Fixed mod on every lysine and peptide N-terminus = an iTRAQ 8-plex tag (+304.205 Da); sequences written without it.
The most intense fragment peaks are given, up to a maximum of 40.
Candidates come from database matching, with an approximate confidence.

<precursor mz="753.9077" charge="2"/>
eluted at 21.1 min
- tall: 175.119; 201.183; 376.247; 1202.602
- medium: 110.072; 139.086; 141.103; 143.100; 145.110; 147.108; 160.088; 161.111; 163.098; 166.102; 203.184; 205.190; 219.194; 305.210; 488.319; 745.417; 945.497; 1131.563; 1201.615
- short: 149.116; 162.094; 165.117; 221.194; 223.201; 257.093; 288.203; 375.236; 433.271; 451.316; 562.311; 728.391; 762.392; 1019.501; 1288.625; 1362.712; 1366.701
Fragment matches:
y1 +R 175.119
y2 +L 288.203
y3 +S 375.236
y4 +L 488.319
y6 +QE 745.417
y8 +AE 945.497
y10 +GE 1131.563
b1 +A 376.247
b2 +G 433.271
b3 +E 562.311
b5 +AE 762.392
b7 +QE 1019.501
y6-NH3 728.391
cleaved tag 305.210
Likeliest peptide: AGEAEQELSLR, 99%
Modified residues: only the fixed ones
Chemical formula: C56[13C]7H107N18[15N]O23
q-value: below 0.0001
Precursor neutral mass: 1505.801 Da

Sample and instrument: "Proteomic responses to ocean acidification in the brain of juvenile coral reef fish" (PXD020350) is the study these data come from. Species: Acanthochromis polyacanthus. Sample conditions: material: whole brain; time: juvenile, 5 weeks old; extract: protein, tryptic peptides, SCX fractionated; mixed channels: control and elevated CO2 (short-term, long-term, inter-generational) for sensitive and tolerant parental phenotypes. Protein digestion was performed with trypsin. The experiment used Q Exactive HF as its mass spectrometer.